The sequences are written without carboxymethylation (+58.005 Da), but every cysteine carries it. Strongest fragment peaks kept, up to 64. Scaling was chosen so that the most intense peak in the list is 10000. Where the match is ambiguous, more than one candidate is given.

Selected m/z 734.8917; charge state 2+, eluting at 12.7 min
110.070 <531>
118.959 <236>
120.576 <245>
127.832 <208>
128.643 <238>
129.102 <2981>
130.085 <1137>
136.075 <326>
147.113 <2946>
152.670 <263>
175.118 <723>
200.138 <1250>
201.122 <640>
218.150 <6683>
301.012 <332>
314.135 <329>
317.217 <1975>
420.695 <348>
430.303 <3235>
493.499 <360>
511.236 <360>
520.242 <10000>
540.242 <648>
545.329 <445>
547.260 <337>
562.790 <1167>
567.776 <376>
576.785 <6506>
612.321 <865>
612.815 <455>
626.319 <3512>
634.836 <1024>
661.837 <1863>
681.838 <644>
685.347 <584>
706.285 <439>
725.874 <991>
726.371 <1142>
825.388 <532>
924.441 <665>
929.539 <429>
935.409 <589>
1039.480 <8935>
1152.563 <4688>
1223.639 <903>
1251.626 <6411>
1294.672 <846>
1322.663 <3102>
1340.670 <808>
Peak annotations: 147.11 y1 +K, 218.15 y2 +A, 317.22 y3 +V, 430.30 y4 +I, 545.33 y5 +D, 929.54 y8 +REV, 634.84 y11^2+ +SHD, 201.12 b2 +VT, 540.24 b5 +SHD, 825.39 b7 +RE, 1039.48 b9 +VD, 520.24 b9^2+, 1152.56 b10 +I, 576.79 b10^2+, 1251.63 b11 +V, 626.32 b11^2+, 1322.66 b12 +A, 661.84 b12^2+, 129.10 y1-18, 130.09 y1-17, 200.14 y2-18, 511.24 b9-18^2+, 567.78 b10-18^2+, 1223.64 a11, 1294.67 a12, 726.37 precursor-17^2+, 110.07 Imm-H
Sequences that fit:
1) VTSHDREVDIVAK, probability 99%
Formula: C62H105N19O22; Precursor error: +0.5 ppm; Cleavages seen: 8 of 12; Protein's organism: Homo sapiens; Measured neutral mass: 1467.769 Da; Order taken from the database: V1-T2, S3-D5, R6-E7

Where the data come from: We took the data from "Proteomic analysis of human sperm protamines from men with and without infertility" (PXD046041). Sample origin: Homo sapiens. Recorded for this sample: material: sperm; extract: acid-extracted protamines, gel bands of protamine 1 and 2. Enzymatic digestion was performed using trypsin. The instrument was Orbitrap Fusion Lumos.